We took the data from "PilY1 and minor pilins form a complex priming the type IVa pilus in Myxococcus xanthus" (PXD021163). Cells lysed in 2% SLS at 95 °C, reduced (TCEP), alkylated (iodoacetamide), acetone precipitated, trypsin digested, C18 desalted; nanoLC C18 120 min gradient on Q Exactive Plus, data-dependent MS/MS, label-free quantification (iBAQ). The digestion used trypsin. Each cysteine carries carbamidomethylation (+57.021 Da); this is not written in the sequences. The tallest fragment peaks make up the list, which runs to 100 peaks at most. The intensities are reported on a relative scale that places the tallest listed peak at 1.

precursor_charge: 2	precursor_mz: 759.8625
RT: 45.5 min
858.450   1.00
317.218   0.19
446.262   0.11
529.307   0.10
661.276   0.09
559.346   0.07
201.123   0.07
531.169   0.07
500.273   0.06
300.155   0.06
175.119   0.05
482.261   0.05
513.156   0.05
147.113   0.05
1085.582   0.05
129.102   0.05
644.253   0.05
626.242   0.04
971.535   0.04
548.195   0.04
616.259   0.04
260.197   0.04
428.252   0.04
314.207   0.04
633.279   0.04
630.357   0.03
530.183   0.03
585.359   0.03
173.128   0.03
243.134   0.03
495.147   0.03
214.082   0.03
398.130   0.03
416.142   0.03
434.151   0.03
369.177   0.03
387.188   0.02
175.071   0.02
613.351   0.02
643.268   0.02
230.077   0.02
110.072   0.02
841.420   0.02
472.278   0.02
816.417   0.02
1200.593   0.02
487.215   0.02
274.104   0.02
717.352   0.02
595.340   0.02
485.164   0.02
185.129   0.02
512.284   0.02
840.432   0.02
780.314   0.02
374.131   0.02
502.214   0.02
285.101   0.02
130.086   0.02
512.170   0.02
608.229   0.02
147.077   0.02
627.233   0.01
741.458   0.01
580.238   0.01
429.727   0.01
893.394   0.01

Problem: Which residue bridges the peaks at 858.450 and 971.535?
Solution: The difference is 113.085, which corresponds to leucine or isoleucine (L/I), residue mass 113.084.

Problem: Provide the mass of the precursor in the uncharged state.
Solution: 1517.710 Da, calculated as (m/z − 1.00728) × 2.

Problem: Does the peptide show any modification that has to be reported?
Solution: The answer is no.

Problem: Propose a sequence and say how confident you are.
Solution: SSGSDNIPMTPSGLR, 0.99

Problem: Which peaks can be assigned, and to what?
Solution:
147.077: a2
175.071: b2
175.119: y1
214.082: b3-H2O
230.077: internal DN
374.131: internal GSDN
416.142: b5-H2O
429.727: y8 2+
434.151: b5
512.284: y5-NH3
529.307: y5
530.183: b6-H2O
531.169: b6-NH3
548.195: b6
630.357: y6
633.279: a7
643.268: b7-H2O
644.253: b7-NH3
661.276: b7
840.432: y8-H2O
841.420: y8-NH3
858.450: y8
971.535: y9
1085.582: y10
1200.593: y11

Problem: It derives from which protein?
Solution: Transcription elongation factor GreA (greA, Q1D6X1), residues 2 to 16.

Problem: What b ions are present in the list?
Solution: b2, b5, b6 and b7.

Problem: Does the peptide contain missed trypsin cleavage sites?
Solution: Zero missed sites.